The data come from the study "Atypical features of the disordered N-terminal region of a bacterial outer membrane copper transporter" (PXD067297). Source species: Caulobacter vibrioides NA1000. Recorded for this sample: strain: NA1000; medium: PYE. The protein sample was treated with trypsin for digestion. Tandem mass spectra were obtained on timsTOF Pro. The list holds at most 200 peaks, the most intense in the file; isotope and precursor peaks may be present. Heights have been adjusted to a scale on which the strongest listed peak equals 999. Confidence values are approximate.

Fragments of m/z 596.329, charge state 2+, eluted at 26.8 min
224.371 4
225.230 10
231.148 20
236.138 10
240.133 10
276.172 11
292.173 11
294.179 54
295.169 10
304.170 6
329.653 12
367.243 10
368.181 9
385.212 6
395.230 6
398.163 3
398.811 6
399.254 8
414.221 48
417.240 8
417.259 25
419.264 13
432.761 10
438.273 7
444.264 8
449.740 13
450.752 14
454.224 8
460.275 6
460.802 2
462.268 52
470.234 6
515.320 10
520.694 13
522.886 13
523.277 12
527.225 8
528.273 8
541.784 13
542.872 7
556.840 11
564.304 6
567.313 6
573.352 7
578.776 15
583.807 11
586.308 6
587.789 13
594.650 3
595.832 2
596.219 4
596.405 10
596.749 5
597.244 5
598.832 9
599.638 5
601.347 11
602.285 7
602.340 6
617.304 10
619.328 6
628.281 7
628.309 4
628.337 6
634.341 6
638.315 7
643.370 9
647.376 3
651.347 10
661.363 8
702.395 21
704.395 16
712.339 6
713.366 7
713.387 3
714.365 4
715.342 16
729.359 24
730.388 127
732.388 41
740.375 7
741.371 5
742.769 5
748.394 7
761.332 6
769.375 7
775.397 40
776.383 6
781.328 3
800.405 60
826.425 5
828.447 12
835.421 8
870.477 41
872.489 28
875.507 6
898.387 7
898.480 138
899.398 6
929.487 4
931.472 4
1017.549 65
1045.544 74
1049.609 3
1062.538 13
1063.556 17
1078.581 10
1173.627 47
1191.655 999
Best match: LFRPSEPAFK
Assignment confidence: near certain, 99%
Chemical formula: C57H86N14O14; Monoisotopic mass: 1190.6448 Da; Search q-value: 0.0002
Fragment annotation: y2-H2O 276.172, b5-H2O++ 292.173, y2 294.179, b3-H2O 399.254, b7++ 414.221, b3 417.259, b8++ 449.740, y4 462.268, int. RPSE 470.234, b9++ 523.277, a5 573.352, b5 601.347, a6 702.395, b6-NH3 713.366, b6-NH3 isotope 714.365, b6 730.388, y7 775.397, a8 870.477, b8 898.480, a9 1017.549, b9 1045.544, y9 1078.581, p 1191.655